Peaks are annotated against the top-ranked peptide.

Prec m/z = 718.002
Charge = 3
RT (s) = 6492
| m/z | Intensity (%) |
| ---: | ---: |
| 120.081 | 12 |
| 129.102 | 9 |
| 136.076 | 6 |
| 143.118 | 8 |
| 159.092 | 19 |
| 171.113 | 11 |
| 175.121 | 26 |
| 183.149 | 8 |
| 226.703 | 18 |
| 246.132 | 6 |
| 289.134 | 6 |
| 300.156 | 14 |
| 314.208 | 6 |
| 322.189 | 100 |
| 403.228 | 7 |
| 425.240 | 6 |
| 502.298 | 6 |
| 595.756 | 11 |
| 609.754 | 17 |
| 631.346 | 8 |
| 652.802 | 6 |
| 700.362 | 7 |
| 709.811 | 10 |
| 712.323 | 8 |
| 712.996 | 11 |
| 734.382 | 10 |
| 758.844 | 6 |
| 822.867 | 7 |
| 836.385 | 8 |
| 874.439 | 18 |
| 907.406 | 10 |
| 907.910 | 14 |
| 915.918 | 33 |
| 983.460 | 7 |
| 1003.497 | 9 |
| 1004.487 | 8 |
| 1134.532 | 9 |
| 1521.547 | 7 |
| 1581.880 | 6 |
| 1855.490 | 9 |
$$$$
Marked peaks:
120.081 F immonium
159.092 W immonium
175.121 y1
322.189 y2
609.754 b10(2+)
709.811 b12(2+)
712.323 prec-NH3(3+)
734.382 y6
907.406 b16-NH3(2+)
907.910 b16-NH3(2+) 13C
915.918 b16(2+)
983.460 y17(2+)
Ranked matches:
1. WFNGQPIHAELSPVTDFR with a calcium ion in place of two protons (+37.947 Da); the site is not settled (confidence 40%)
Neutral mass: 2150.984 Da

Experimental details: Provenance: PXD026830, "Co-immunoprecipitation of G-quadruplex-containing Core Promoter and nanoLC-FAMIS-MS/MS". Source species: Homo sapiens. Conditions of this sample: strain: HEK293T; material: nuclear extract; extract: pull-down with biotinylated G4-containing core promoter DNA; treatment: vehicle (DMSO). Protease: trypsin. Instrument: Orbitrap Exploris 480; fragmentation: HCD.